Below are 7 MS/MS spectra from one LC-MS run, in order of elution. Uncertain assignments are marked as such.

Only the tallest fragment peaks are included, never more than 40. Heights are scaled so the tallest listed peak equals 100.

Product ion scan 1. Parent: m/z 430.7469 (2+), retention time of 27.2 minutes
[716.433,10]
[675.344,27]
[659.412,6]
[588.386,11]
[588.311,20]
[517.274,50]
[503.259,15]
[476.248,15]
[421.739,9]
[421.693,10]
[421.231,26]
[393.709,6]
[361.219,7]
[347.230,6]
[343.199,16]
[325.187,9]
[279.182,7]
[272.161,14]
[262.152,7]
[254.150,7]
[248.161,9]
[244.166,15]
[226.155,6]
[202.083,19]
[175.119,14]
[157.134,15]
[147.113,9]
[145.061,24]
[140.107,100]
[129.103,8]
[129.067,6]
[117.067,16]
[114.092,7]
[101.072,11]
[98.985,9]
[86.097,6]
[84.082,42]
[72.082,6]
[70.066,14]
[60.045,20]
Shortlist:
  SGGAGK(prop)VTK: 90%
From protein: Elongation factor 1-alpha 2 (EEF1A2, Q05639)
Annotation:
84.082	immonium K-17
145.061	b2
60.045	a1
202.083	b3
117.067	a2
716.433	y7
248.161	y2
421.739	parent-18^2
147.113	y1
129.103	y1-18
659.412	y6
347.230	y3
72.082	immonium V

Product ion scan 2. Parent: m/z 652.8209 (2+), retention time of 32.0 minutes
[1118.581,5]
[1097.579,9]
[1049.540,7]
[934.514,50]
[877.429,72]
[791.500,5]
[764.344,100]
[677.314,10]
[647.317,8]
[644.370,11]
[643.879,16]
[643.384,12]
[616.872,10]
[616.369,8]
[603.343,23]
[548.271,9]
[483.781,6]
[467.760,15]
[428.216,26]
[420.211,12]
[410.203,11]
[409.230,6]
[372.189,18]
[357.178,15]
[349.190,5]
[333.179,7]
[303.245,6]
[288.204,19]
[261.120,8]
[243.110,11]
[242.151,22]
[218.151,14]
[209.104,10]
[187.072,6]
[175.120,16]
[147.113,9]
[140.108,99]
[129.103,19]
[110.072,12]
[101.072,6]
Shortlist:
  ADGK(prop)ISEQSDAK: 90%
From protein: ATP synthase F(1) complex subunit alpha, mitochondrial (ATP5F1A, P25705)
Annotation:
764.344	y7
877.429	y8
428.216	b4
129.103	y1-18
357.178	int DGK(prop)
218.151	y2
420.211	y4
410.203	b4-18
677.314	y6
548.271	y5
147.113	y1
333.179	y3
187.072	b2
101.072	immonium Q
1118.581	y10

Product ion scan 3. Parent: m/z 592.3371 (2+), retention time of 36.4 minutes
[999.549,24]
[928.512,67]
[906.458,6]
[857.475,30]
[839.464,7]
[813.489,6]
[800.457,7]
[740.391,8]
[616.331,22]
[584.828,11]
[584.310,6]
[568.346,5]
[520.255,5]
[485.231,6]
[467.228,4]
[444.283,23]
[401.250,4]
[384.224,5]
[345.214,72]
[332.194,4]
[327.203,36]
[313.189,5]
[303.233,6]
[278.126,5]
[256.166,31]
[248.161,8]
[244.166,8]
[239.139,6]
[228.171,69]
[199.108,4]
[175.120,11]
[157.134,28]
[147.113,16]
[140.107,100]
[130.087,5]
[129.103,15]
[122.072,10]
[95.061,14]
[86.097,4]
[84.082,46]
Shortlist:
  (prop)-KAAGK(prop)GDVPTK: 50%
  K(prop)AAGK(prop)GDVPTK: 40%
Same sequence; the site is what is uncertain.
From protein: Large ribosomal subunit protein eL8 (RPL7A, P62424)
Annotation for the first candidate:
345.214	y3
228.171	a2
928.512	y9
84.082	immonium K-17
327.203	b3
256.166	b2
857.475	y8
157.134	a1
999.549	y10
444.283	y4
616.331	y6
147.113	y1
129.103	y1-18
248.161	y2
740.391	b7
839.464	b8
800.457	y7
239.139	b2-17
568.346	b5
384.224	b4
313.189	b6^2
130.087	y1-17
199.108	int PT

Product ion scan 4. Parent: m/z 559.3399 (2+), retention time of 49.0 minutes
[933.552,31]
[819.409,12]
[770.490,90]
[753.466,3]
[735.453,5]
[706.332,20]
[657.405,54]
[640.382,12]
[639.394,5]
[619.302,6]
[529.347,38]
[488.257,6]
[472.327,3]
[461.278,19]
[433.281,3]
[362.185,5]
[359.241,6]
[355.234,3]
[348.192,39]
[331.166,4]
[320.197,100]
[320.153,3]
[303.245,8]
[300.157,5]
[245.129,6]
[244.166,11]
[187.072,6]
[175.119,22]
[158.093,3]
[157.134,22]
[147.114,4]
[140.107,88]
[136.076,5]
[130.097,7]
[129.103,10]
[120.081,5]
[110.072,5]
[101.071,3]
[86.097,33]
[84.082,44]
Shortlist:
  K(prop)YIQGLK(prop)R: 90%
From protein: Pre-mRNA-splicing factor 18 (PRPF18, Q99633)
Annotation:
320.197	a2
770.490	y6
657.405	y5
348.192	b2
529.347	y4
86.097	immonium L/I
933.552	y7
157.134	a1
175.119	y1
461.278	b3
640.382	y5-17
359.241	y2
136.076	immonium Y
331.166	b2-17
472.327	y3
433.281	a3
158.093	y1-17
753.466	y6-17
355.234	int GLK(prop)
101.071	immonium Q

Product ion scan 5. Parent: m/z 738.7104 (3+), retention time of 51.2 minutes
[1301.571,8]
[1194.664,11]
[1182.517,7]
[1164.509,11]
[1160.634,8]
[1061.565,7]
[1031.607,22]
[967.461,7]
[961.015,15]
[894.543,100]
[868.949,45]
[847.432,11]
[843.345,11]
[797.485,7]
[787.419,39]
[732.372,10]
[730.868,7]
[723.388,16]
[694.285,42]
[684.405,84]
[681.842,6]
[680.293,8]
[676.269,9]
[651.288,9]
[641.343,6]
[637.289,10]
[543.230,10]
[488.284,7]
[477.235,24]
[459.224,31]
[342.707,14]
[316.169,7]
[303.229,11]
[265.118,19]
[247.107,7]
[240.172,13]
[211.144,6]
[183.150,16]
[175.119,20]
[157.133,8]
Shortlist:
  EYK(prop)YGAHNYHPLPVALER isolated at M+1: 90%
From protein: Ornithine aminotransferase, mitochondrial (OAT, P04181)
Annotation:
894.543	y8
684.405	y6
868.949	y15^2
787.419	y14^2
459.224	b3-18
477.235	b3
1031.607	y9
175.119	y1
265.118	a2
183.150	int PL-28
723.388	y12^2
961.015	y16^2
342.707	y6^2
1194.664	y10
1164.509	b9-18
732.372	parent-18^3
651.288	b10-18^2
1301.571	b10-18
680.293	b5-17
1182.517	b9
797.485	y7
488.284	y4
211.144	int PL

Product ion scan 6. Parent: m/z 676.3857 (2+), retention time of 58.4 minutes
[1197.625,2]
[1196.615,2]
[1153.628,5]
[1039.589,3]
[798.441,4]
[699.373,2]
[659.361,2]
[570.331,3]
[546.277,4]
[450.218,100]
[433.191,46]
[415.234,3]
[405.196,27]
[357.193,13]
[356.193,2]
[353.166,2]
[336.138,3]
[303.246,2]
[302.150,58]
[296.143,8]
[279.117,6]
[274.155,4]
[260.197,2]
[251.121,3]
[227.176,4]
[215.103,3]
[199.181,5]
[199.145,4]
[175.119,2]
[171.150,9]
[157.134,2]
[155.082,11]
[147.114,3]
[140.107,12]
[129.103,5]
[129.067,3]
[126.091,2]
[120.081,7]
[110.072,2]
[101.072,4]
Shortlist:
  VVNGK(prop)VEYFLK: 40%
Annotation:
171.150	a2
120.081	immonium F
1153.628	y9
129.103	y1-18
798.441	y6
199.145	b2
1039.589	y8
147.114	y1
570.331	y4
699.373	y5
260.197	y2

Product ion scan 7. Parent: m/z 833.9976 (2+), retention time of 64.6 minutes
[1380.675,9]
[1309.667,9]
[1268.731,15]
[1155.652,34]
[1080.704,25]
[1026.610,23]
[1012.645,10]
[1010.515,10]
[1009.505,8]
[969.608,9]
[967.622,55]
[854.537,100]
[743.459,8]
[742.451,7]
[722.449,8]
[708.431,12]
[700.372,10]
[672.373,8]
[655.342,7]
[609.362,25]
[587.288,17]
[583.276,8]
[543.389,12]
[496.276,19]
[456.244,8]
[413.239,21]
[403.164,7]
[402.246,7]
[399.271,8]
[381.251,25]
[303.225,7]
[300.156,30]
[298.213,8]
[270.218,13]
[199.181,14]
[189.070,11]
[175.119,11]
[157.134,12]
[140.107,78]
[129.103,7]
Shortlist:
  MGVDK(prop)IIPVDK(prop)LVK: 40%
Annotation:
854.537	y7
967.622	y8
609.362	int PVDK(prop)L
1080.704	y9
413.239	int DK(prop)I
496.276	int PVDK(prop)
587.288	b5
543.389	y4
708.431	int PVDK(prop)LV
189.070	b2
700.372	b6
456.244	int GVDK(prop)
672.373	a6
403.164	b4
129.103	y1-18

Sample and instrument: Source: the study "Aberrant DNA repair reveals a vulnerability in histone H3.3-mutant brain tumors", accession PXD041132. organism=Homo sapiens. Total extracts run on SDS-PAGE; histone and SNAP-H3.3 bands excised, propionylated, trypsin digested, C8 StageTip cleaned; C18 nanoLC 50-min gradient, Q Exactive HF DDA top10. Proteins were digested with trypsin. The instrument in this experiment was Q Exactive HF; ions were fragmented by HCD.